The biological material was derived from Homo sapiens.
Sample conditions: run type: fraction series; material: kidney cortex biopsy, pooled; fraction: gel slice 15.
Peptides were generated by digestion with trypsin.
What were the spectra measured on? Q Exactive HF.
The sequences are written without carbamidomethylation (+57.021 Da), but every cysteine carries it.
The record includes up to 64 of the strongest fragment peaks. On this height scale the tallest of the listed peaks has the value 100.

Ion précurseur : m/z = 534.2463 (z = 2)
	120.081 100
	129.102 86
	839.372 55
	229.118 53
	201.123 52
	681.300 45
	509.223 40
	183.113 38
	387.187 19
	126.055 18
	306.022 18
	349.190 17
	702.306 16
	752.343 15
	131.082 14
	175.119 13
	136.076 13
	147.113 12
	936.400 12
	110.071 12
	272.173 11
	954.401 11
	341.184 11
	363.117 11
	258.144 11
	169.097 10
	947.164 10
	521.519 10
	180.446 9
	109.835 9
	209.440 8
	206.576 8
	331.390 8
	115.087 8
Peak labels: y1 +K 147.113; y3 +MA 349.190; y4 +C 509.223; y6 +TA 681.300; y7 +A 752.343; y8 +S 839.372; y9 +D 954.401; b2 +LD 229.118; b4 +SA 387.187; y1-H2O 129.102; a2 201.123; internal-ACM 363.117
Proposed sequence: LDSATACMAK (prob. 99%)
PTMs: only the fixed ones; Molecular formula: C42H74N12O16S2; Calculated mass: 1066.4787 Da; From protein: Long-chain specific acyl-CoA dehydrogenase, mitochondrial (ACADL, P28330); Location: 360-369; Organism: Homo sapiens; Stretches of unproven order: T5-A6, M8-A9